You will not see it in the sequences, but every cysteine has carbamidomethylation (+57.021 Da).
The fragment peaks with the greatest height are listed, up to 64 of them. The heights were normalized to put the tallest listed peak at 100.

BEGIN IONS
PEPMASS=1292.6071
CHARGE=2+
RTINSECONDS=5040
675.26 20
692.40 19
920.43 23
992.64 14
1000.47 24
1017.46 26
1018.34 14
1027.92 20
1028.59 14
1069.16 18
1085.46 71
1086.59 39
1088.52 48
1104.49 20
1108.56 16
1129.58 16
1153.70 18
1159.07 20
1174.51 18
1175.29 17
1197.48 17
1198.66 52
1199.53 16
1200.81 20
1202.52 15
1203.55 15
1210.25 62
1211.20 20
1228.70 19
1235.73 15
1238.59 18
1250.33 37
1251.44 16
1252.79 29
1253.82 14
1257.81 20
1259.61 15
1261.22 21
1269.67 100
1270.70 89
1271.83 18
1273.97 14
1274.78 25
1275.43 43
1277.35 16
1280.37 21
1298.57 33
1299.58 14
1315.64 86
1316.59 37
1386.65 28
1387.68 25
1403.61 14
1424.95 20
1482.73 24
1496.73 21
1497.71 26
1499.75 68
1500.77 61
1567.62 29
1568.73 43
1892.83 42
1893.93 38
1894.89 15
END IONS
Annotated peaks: b6-NH3 675.26; b6 692.40; b9-NH3 1000.47; b9 1017.46; b9 13C 1018.34; y9 1085.46; y9 13C 1086.59; b10 1088.52; a11 1174.51; y10 1198.66; y10 13C 1199.53; b11 1202.52; y11 1269.67; y11 13C 1270.70; b12-NH3 1298.57; b12-NH3 13C 1299.58; b12 1315.64; b12 13C 1316.59; b13 1386.65; b13 13C 1387.68; b14-NH3 1482.73; y13 1496.73; b14 1499.75; b14 13C 1500.77; b15-H2O 1568.73; y17 1892.83; y17 13C 1893.93
Plausible peptides:
#1 LDNYDAPDIANIAISNELFEEAF (90%)
Modified residues: none; Elemental formula: C116H170N26O41; Precursor error: -0.8 ppm; Share of listed intensity explained: 58%; Measured neutral mass: 2583.200 Da; Cleavage: one end was not made by the enzyme

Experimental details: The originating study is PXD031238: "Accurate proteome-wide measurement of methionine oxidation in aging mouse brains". The sample derives from Mus musculus. The sample: strain: C57BL/6; material: brain cortex. Protein cleavage by trypsin. The instrument was Orbitrap Fusion Lumos, and the fragmentation method was CID. Fragments were measured at unit resolution, so match them within 0.5 m/z.